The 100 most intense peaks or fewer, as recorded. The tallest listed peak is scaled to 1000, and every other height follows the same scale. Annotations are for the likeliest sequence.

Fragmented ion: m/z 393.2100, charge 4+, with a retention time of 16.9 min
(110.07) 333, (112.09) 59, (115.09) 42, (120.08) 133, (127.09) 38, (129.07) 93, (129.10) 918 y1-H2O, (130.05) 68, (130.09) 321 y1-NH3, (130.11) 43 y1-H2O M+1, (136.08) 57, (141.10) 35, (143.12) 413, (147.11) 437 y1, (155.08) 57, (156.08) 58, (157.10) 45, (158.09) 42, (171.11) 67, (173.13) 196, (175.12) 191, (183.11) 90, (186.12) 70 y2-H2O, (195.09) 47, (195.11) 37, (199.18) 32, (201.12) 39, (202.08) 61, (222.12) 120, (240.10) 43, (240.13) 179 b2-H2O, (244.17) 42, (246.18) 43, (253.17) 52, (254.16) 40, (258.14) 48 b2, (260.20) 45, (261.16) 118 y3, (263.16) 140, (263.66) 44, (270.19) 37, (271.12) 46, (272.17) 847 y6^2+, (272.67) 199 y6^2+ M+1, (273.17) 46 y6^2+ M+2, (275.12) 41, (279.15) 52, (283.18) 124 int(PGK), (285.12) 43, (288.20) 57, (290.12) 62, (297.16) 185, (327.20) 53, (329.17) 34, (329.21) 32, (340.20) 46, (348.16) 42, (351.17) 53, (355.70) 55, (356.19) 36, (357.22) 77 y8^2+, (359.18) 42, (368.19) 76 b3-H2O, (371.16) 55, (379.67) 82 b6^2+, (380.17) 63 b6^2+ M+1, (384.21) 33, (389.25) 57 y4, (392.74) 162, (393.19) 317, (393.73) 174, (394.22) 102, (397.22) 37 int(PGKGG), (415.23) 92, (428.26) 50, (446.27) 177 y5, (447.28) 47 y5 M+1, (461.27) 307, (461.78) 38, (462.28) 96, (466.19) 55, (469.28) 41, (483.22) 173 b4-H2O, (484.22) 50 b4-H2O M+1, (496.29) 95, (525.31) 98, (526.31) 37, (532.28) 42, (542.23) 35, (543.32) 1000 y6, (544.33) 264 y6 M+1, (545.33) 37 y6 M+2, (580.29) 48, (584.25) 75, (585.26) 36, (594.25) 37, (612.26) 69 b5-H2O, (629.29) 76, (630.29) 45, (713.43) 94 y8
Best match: EKQDEQVGLPGKGGK, probability 99%
Modified residues: none; Chemical formula: C66H112N20O24; Calculated monoisotopic mass: 1568.8158 Da; Error: -3.1 ppm; Intensity explained: 49%; Cleavages seen: 8 of 14; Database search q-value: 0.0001; Protein match: DNA topoisomerase 2-alpha (TOP2A, P11388); Position in protein: 1185-1199; Observed mass: 1568.811 Da

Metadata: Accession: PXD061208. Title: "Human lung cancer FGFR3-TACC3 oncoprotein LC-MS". The specimen is from Homo sapiens. Sample conditions: strain: A549; material: cell lysate immunoprecipitate; genotype: FGFR3 overexpression; extract: anti-FLAG immunoprecipitation. The peptides result from digestion with trypsin. The measurements used Orbitrap Exploris 480 as the mass spectrometer and HCD for fragmentation.